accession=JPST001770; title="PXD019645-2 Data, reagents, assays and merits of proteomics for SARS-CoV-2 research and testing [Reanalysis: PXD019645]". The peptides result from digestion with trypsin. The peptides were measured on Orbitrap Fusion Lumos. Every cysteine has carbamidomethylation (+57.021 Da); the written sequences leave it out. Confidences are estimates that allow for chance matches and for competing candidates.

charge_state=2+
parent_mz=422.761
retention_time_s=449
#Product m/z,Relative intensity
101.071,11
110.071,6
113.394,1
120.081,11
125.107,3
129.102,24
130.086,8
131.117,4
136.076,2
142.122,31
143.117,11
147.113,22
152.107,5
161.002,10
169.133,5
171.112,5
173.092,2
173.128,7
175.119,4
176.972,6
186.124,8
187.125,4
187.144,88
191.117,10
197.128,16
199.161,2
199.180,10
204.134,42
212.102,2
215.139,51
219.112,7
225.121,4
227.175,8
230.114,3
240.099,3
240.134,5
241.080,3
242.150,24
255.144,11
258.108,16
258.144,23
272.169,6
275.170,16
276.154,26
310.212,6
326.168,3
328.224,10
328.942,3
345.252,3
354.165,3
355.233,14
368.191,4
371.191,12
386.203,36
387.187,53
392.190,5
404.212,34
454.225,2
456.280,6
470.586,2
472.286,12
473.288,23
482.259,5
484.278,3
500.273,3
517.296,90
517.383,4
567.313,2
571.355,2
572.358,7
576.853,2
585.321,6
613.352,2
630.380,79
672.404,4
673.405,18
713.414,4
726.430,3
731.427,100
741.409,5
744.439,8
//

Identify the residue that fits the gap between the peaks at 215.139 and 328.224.
The residue mass of leucine or isoleucine (L/I) is 113.084, which matches the gap of 113.085.

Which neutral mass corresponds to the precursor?
843.507 Da, calculated as (m/z − 1.00728) × 2.

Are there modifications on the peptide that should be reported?
The answer is no.

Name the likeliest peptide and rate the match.
ITILQEK - high

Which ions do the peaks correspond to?
| m/z | ion |
|---|---|
| 101.071 | imm(Q) |
| 129.102 | y1-H2O |
| 130.086 | y1-NH3 |
| 147.113 | y1 |
| 187.144 | a2 |
| 197.128 | b2-H2O |
| 199.180 | internal IL-CO |
| 215.139 | b2 |
| 227.175 | internal IL |
| 230.114 | internal QE-CO |
| 240.099 | internal QE-H2O |
| 242.150 | internal LQ |
| 258.108 | internal QE |
| 258.144 | y2-H2O |
| 276.154 | y2 |
| 310.212 | b3-H2O |
| 328.224 | b3 |
| 355.233 | internal ILQ |
| 371.191 | internal LQE |
| 386.203 | y3-H2O |
| 387.187 | y3-NH3 |
| 404.212 | y3 |
| 456.280 | internal TILQ |
| 484.278 | internal ILQE |
| 500.273 | y4-NH3 |
| 517.296 | y4 |
| 613.352 | y5-NH3 |
| 630.380 | y5 |
| 713.414 | y6-H2O |
| 731.427 | y6 |

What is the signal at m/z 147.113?
The peak at m/z 147.113 is the ion y1, which here means the last residue (K), charge 1+.

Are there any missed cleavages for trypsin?
No missed sites.

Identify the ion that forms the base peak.
The signal at m/z 731.427 is annotated y6: the last 6 residues (TILQEK), charge 1+.